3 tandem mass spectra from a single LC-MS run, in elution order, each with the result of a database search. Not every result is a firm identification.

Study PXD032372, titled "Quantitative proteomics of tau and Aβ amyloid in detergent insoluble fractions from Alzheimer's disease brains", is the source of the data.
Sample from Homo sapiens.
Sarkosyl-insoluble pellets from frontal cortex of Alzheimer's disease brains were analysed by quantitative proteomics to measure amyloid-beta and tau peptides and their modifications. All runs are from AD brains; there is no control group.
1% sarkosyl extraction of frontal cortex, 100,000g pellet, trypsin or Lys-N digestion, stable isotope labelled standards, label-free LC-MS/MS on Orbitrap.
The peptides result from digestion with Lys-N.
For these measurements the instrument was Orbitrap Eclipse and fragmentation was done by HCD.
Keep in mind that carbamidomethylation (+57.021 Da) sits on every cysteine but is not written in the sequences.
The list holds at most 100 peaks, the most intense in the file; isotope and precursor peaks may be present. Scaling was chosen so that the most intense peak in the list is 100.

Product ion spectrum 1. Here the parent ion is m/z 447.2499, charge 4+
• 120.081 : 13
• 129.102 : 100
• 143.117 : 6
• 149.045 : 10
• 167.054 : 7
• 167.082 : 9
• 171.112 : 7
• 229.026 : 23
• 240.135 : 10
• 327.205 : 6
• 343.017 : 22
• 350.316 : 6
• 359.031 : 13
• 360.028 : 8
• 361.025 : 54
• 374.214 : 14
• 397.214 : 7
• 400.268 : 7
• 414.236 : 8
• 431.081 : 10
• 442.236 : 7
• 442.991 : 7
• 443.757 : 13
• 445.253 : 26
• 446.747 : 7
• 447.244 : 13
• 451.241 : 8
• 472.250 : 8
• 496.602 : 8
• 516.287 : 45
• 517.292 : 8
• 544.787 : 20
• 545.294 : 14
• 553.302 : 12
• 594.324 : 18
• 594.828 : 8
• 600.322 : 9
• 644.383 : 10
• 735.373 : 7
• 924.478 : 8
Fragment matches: none made
Best candidate: no reliable match

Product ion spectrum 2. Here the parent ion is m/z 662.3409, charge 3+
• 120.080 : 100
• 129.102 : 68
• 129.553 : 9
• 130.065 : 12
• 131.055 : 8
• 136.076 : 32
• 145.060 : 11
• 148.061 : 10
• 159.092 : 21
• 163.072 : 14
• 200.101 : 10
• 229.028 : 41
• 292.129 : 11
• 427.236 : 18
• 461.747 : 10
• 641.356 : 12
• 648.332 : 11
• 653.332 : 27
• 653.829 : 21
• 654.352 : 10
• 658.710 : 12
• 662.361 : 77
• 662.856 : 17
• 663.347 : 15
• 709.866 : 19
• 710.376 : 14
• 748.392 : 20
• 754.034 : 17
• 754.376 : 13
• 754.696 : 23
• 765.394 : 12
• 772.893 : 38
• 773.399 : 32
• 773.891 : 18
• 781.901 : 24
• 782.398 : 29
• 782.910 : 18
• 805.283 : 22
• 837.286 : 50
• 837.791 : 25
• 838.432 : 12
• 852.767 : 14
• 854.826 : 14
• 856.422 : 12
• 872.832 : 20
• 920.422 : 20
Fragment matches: 120.08 -> imm(F), 145.06 -> y2-H2O, 163.07 -> y2, 292.13 -> y3-H2O, 653.33 -> b12 2+, 653.83 -> b12 2+ M+1, 772.89 -> b15-H2O 2+, 773.40 -> b15-H2O 2+ M+1, 781.90 -> b15 2+, 782.40 -> b15 2+ M+1
Best candidate: KSQRPVSNSSSFLGSLFGS
Match probability: 90%
Other possibilities: nothing close
Mods: none
Molecular formula: C86H137N25O29
Residues the ladder does not order: K1-F12, L13-S15, L16-F17, G18-S19

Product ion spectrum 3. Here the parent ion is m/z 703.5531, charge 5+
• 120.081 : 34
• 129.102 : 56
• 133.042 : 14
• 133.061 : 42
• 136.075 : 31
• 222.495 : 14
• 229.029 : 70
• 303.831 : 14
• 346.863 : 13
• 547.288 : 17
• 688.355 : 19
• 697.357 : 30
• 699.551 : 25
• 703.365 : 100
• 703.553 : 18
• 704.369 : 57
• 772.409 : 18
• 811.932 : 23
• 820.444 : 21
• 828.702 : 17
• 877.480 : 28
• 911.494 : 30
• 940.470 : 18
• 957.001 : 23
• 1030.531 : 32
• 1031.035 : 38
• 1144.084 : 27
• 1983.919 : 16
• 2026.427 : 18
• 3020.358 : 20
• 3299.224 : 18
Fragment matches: none made
Best candidate: unknown